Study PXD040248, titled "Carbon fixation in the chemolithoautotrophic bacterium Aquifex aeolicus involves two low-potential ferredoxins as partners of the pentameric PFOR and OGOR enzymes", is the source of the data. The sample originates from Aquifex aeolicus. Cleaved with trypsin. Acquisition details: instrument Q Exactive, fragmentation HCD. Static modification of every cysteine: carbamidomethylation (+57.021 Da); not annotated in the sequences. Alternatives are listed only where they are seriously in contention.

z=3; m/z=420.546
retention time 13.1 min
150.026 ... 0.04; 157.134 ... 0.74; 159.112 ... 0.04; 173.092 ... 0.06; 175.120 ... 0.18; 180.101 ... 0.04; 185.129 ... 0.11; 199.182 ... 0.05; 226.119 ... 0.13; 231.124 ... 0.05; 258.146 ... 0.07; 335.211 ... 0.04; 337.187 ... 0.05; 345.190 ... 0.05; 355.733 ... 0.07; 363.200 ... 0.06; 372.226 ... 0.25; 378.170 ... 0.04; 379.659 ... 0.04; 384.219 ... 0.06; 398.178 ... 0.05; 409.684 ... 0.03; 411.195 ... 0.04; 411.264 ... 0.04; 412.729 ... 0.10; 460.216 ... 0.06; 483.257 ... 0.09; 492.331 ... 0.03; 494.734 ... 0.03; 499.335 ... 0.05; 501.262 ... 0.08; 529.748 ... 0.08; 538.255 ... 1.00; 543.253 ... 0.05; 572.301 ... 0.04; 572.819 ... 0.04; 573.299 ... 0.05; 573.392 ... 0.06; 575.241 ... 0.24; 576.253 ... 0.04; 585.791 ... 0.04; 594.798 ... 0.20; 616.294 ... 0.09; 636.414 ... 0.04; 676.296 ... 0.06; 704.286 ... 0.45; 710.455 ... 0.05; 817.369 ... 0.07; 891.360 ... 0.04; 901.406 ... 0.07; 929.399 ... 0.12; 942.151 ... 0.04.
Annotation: {"372.23": "y3", "501.26": "y4", "616.29": "y5", "494.73": "y8^2", "538.26": "y9^2", "594.80": "y10^2", "185.13": "b2", "258.15": "y2-NH3", "483.26": "y4-H2O", "529.75": "y9-NH3^2", "585.79": "y10-H2O^2", "157.13": "a2", "226.12": "PQ internal", "345.19": "STR internal", "460.22": "STRN[+0.9840] internal"}
Best match: ALSTRN[+0.9840]DEPQK - 0.95
Modified residues: deamidation on N6; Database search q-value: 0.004; Protein match: 3-oxoacyl-[acyl-carrier-protein] synthase 2 (fabF, A0A9D0YN44); Organism: Aquifex aeolicus; Observed mass: 1258.616 Da